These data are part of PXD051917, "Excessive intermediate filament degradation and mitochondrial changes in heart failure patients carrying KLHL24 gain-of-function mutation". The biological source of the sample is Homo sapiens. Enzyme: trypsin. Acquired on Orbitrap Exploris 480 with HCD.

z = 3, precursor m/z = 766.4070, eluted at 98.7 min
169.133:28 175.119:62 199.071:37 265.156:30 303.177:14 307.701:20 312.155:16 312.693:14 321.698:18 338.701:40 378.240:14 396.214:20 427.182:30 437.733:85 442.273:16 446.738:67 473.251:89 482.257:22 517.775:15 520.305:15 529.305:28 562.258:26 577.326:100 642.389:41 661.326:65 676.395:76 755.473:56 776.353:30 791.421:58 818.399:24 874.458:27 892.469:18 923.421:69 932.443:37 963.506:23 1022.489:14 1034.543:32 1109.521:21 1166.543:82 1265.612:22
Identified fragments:
* 175.119 = y1
* 303.177 = y2
* 818.399 = y7
* 932.443 = y8
* 442.273 = b1
* 529.305 = b2
* 265.156 = b2++
* 642.389 = b3
* 321.698 = b3++
* 755.473 = b4
* 378.240 = b4++
* 312.693 = b3-H2O++
* 312.155 = internal PVD
* 427.182 = internal PVDD
Candidates, best first:
#1 (tmtpro)-HSLLPVDDAINGLSEEQR (probable, 90%)
Elemental formula: C92[13C]7H162N26[15N]2O34
Bond coverage: 8 of 17
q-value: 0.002
Species: Homo sapiens
Cleavage: one end was not made by the enzyme